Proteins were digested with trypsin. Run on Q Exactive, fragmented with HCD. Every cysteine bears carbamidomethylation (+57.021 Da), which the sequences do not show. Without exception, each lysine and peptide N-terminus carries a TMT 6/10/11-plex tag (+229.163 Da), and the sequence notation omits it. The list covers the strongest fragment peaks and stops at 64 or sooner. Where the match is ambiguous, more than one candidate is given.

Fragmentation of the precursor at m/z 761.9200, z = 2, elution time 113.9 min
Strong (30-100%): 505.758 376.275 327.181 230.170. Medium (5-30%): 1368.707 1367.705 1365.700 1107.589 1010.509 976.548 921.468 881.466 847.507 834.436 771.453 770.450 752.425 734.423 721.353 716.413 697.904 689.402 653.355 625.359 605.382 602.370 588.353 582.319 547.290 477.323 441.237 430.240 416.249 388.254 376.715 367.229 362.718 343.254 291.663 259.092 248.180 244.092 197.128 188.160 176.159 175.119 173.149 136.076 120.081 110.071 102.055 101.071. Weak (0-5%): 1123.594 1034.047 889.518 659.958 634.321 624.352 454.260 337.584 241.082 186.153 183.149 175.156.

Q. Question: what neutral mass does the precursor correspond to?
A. 1521.825 Da, the result of (m/z minus 1.00728) times 2.

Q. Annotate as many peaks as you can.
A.
immonium E: 102.055
whole tag: 230.170
y1: 376.275
a1: 388.254
b1: 416.249
b2: 547.290
y3: 602.370
b3: 634.321
y4: 689.402
b4: 721.353
b5: 834.436
y6: 889.518
b6: 921.468
y7: 976.548
y8: 1107.589

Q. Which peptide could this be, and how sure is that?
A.
* WMSSLSPEK, 99%